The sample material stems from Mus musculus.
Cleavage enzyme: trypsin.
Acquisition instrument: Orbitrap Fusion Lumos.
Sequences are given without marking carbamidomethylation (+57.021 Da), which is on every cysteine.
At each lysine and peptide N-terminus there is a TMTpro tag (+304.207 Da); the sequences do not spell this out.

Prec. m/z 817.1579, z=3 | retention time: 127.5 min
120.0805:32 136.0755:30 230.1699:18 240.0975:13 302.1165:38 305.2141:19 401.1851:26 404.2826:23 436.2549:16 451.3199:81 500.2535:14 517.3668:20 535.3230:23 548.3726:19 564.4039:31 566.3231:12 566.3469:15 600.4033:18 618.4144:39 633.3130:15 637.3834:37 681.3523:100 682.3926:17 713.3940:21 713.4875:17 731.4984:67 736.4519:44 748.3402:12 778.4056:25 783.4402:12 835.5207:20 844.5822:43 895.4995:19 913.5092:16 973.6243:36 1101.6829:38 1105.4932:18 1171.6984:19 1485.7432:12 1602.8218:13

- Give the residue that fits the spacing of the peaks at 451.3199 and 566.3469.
  The spacing comes out at 115.0270. That corresponds to aspartate (D), residue mass 115.0269.

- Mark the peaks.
  m/z 302.1165: int(PGM[+15.9949])
m/z 305.2141: intact tag
m/z 401.1851: int(PGM[+15.9949]V)
m/z 404.2826: b1
m/z 451.3199: y1
m/z 500.2535: int(PGM[+15.9949]VV)
m/z 517.3668: b2
m/z 566.3469: y2
m/z 600.4033: b3-18
m/z 618.4144: b3
m/z 637.3834: y3
m/z 713.4875: b4-18
m/z 731.4984: b4
m/z 736.4519: y4
m/z 835.5207: y5
m/z 844.5822: b5
m/z 973.6243: b6
m/z 1101.6829: b7
m/z 1171.6984: y9-64

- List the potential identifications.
  VLTILEQIPGM[+15.9949]VVVADK
Confidence: near certain
Other candidates: none